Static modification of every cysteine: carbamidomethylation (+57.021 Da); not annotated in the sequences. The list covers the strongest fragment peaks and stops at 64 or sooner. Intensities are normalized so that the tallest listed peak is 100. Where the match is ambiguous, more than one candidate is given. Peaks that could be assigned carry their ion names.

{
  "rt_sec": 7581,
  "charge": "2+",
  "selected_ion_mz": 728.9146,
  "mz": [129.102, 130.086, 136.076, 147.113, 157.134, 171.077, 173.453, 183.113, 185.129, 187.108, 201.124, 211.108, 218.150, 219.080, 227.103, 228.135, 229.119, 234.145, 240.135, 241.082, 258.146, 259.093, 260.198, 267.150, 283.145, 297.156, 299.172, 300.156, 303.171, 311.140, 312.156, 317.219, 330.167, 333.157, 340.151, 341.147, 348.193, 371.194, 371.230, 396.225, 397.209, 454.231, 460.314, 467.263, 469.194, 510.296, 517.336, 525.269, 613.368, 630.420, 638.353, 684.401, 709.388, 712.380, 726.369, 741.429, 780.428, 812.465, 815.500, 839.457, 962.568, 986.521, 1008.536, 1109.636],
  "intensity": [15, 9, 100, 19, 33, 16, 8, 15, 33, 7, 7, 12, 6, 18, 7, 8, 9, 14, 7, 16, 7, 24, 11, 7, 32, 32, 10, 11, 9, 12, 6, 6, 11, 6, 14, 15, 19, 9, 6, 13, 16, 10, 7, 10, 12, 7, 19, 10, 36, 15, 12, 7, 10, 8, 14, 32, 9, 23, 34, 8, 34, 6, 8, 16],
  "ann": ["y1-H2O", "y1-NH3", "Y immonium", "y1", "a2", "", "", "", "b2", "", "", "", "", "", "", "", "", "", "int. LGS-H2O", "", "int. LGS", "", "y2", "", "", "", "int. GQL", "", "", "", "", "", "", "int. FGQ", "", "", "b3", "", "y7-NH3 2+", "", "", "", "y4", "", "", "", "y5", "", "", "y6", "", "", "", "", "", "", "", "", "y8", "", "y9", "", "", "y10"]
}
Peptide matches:
#1 ALYFFGQLGSIIK: 99%
Molecular formula: C72H109N15O17; Theoretical neutral mass: 1455.8126 Da; Intensity explained: 41%; Bond coverage: 9 of 12; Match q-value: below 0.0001; Protein match: ATPase AAA-type core domain-containing protein (HMPREF0397_0949, D5RCL4); Location: 82-94; Species: Fusobacterium nucleatum; Measured neutral mass: 1455.815 Da

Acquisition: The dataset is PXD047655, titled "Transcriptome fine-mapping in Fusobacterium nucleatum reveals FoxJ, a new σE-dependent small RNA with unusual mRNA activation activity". The sample analysed here came from Fusobacterium nucleatum subsp. nucleatum ATCC 23726. Proteins were proteolysed with trypsin. Instrument: Orbitrap Fusion, HCD.